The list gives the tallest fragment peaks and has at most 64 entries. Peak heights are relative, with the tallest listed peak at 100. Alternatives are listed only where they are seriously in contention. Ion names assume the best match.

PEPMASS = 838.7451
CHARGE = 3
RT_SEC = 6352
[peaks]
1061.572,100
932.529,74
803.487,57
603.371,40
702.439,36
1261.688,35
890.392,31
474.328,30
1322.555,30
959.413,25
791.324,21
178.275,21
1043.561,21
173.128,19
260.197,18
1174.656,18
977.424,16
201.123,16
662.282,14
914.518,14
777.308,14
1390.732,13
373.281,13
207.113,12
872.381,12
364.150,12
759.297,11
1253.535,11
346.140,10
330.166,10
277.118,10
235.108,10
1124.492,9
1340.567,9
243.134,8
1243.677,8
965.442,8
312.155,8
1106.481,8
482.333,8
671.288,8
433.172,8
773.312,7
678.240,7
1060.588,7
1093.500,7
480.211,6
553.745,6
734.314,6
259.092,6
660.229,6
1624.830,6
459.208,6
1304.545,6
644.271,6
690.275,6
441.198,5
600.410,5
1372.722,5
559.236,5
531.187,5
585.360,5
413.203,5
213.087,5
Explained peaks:
| m/z | ion |
|---|---|
| 260.197 | y2 |
| 373.281 | y3 |
| 474.328 | y4 |
| 603.371 | y5 |
| 702.439 | y6 |
| 803.487 | y7 |
| 932.529 | y8 |
| 1061.572 | y9 |
| 1174.656 | y10 |
| 1261.688 | y11 |
| 1390.732 | y12 |
| 1624.830 | y14 |
| 201.123 | b2 |
| 662.282 | b7 |
| 791.324 | b8 |
| 890.392 | b9 |
| 977.424 | b10 |
| 1124.492 | b11 |
| 1253.535 | b12 |
| 1340.567 | b13 |
| 585.360 | y5-H2O |
| 914.518 | y8-H2O |
| 1043.561 | y9-H2O |
| 1243.677 | y11-H2O |
| 1372.722 | y12-H2O |
| 644.271 | b7-H2O |
| 773.312 | b8-H2O |
| 872.381 | b9-H2O |
| 959.413 | b10-H2O |
| 1106.481 | b11-H2O |
| 1322.555 | b13-H2O |
| 173.128 | a2 |
| 207.113 | int. SF-CO |
| 235.108 | int. SF |
| 243.134 | int. LQ[+0.9840] |
| 259.092 | int. EE |
| 277.118 | int. FE |
| 312.155 | int. ESL-H2O |
| 330.166 | int. ESL |
| 346.140 | int. SFE-H2O |
| 364.150 | int. SFE |
| 459.208 | int. ESLQ[+0.9840] |
First choice: ISMGSGEEVSFESLQ[+0.9840]ETVETLLK
Estimated probability: 98%
Chemical formula: C108H176N24O42S; Monoisotopic mass: 2513.2095 Da; Intensity explained: 83%; Bonds covered: 16 of 22; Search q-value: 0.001; Protein: Mitochondrial morphogenesis protein SLD7 (SLD7, Q08457); Residues: 230-252; Species: Saccharomyces cerevisiae; Neutral mass: 2513.213 Da

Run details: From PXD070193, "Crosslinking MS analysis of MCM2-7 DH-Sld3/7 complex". Material from Saccharomyces cerevisiae was analysed. Conditions of this sample: run type: fraction series; material: purified MCM2-7 double hexamer-Sld3/Sld7 protein complex; treatment: BS3 crosslinking; dose: 5 mM BS3; extract: tryptic peptides, size exclusion enriched crosslinked peptides; fraction: SEC fraction 7. Proteins were subjected to digestion with trypsin. Measurements were performed with Orbitrap Fusion Lumos as the instrument.